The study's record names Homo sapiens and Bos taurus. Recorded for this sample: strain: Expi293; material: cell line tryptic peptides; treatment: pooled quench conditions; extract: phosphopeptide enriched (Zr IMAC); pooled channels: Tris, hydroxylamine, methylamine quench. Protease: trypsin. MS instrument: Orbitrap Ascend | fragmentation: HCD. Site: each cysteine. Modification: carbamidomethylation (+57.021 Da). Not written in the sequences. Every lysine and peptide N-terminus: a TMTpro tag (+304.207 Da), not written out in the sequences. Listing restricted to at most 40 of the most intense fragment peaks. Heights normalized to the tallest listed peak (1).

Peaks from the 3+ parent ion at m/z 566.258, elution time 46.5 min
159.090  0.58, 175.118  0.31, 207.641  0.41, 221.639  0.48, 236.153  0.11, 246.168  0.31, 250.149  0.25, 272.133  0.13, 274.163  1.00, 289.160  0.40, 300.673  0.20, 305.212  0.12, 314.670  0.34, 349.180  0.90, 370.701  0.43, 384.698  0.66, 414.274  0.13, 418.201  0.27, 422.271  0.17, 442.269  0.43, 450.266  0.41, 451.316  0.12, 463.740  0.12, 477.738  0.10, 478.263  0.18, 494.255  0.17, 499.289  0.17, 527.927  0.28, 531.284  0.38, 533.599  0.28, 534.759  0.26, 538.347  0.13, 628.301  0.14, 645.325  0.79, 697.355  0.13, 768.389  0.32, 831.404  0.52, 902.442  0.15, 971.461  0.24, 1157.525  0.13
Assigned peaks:
349.180 b4-H3PO4++
645.325 y5+
384.698 b5-H3PO4++
159.090 Imm-W
831.404 y6+
221.639 b1++
442.269 b1+
289.160 y2+
531.284 y4+
314.670 b3++
768.389 b5-H3PO4+
175.118 y1+
533.599 precursor-H3PO4+++
418.201 y3+
534.759 b7-H3PO4++
250.149 b2++
971.461 y8-H3PO4+
499.289 b2+
902.442 y7+
628.301 y5-NH3+
414.274 a1+
1157.525 y10-H3PO4+
272.133 y2-NH3+
697.355 b4-H3PO4+
305.212 whole tag
477.738 b6-H3PO4++
Plausible peptides: {"HGES[Phospho]AWNLENR": 0.99}
Modifications: phosphorylation on S4
Chemical formula: C63[13C]7H107N20[15N]2O25P
Calculated monoisotopic mass: 1695.7691 Da
Matched intensity: 68%
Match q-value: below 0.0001
Source protein: Phosphoglycerate mutase 1 (PGAM1, P18669)
Observed mass: 1695.752 Da
Stretches of unproven order: none